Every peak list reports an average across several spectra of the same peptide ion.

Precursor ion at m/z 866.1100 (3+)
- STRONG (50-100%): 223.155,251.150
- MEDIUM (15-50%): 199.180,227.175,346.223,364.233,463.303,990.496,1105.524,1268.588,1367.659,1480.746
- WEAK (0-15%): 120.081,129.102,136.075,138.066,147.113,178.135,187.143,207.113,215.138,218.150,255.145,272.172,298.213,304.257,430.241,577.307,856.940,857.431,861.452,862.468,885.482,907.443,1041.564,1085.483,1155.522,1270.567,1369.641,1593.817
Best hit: E[Glu->pyro-Glu]LGVNQDKHLIVYDEGNLFSAPR
Confidence: 90%
Other possibilities: n/a
Modified residues: cyclisation to pyroglutamate on E1 | Monoisotopic mass: 2595.3081 Da | Intensity explained: 44% | Bond coverage: 10 of 22 | Residues the ladder does not order: E1-H9, G16-L18, S20-A21, P22-R23
What each peak is:
120.081	immonium F
136.075	immonium Y
207.113	b2-H2O+
255.145	y2-NH3+
272.172	y2+
364.233	internal-HLI
430.241	y4+
463.303	internal-HLIV
577.307	y5+
856.940	y15-H2O++
857.431	y15-NH3++
861.452	y8+
862.468	y8+ isotope
990.496	y9+
1105.524	y10+
1268.588	y11+
1367.659	y12+
1480.746	y13+
1593.817	y14+

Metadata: Organism: Escherichia coli. For these spectra the fragmentation method was HCD.